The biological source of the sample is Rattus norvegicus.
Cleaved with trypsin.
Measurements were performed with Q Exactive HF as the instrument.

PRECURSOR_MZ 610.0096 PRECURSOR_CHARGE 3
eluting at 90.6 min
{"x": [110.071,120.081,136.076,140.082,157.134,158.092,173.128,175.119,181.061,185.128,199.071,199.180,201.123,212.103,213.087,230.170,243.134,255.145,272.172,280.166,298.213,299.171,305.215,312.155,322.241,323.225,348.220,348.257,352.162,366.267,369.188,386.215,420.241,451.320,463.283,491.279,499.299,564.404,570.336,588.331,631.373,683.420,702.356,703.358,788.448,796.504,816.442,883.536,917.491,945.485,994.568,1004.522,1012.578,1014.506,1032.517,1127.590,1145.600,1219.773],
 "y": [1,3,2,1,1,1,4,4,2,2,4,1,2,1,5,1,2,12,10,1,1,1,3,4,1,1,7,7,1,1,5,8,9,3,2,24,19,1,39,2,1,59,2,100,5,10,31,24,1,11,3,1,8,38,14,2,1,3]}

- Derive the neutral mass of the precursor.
  Taking the proton mass 1.00728 off the m/z and then multiplying by 3 gives 1827.007 Da.

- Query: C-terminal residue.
  Residue: arginine (R).

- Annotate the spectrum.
  703.358 = b4+, 683.420 = y6+, 570.336 = y5+, 1014.506 = b7-H2O+, 816.442 = b5+, 491.279 = b2+, 883.536 = y8+, 499.299 = y4+, 1032.517 = b7+, 255.145 = y2-NH3+, 945.485 = b6+, 272.172 = y2+, 796.504 = y7+, 420.241 = b1+, 1012.578 = y9+, 386.215 = y3+, 369.188 = y3-NH3+, 213.087 = int PD, 788.448 = a5+, 175.119 = y1+, 173.128 = int SI-CO, 305.215 = cleaved tag, 994.568 = y9-H2O+, 588.331 = b3+, 185.128 = int LA, 1127.590 = b8-H2O+, 243.134 = int IE, 201.123 = int SI, 463.283 = a2+, 157.134 = int LA-CO, 298.213 = int ILA, 1004.522 = a7+, 1145.600 = b8+, 917.491 = a6+, 299.171 = int ALN, 212.103 = int NP, 158.092 = y1-NH3+

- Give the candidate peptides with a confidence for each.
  {"(tmtpro)-DAPDIESILALNPR": "confident, 99%"}

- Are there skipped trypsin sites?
  Missed cleavages: none.

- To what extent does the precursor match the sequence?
  With a calculated m/z of 610.0094, the error comes to +0.4 ppm.

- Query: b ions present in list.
  b1, b2, b3, b4, b5, b6, b7 and b8.

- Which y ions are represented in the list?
  y1, y2, y3, y4, y5, y6, y7, y8 and y9.